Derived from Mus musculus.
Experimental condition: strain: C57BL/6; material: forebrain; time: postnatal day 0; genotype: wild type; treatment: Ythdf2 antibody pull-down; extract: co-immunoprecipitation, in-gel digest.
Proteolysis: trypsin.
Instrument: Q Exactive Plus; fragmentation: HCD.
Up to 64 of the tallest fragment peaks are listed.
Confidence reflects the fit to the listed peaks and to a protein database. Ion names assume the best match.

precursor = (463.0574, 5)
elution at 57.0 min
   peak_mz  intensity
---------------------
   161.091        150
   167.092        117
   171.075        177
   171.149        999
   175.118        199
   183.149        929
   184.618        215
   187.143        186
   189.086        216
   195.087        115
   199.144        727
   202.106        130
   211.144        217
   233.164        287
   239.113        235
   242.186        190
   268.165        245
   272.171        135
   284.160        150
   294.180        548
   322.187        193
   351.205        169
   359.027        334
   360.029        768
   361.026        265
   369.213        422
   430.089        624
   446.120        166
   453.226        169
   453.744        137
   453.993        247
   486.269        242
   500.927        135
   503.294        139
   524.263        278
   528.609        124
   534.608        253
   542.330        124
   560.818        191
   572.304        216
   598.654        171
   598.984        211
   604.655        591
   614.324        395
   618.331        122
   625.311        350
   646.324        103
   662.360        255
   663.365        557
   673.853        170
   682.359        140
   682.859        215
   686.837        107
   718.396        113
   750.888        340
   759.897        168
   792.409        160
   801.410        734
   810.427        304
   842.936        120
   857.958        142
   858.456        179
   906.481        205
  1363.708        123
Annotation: y2 +FK 294.18, y8^2 560.82, y9^2 +D 618.33, y10 +Q 1363.71, y10^2 682.36, y11^2 +H 750.89, y11^3 500.93, y12^2 +T 801.41, y12^3 534.61, y13^2 +I 857.96, y13^3 572.30, y14^2 +P 906.48, y14^3 604.66, b2 +VV 199.14, y12-H2O^2 792.41, b3-H2O 268.17, b4-H2O 369.21, a2 171.15, y10^2 13C 682.86, y13^2 13C 858.46
Call: VVSTLPITHQDWLRGKE[Carbamidomethyl]FK, tentative, 50% / VVSTLPITHQDWLRGK[Carbamidomethyl]EFK, doubtful, 20%
These differ only in where the modification sits.
Observed mass: 2310.251 Da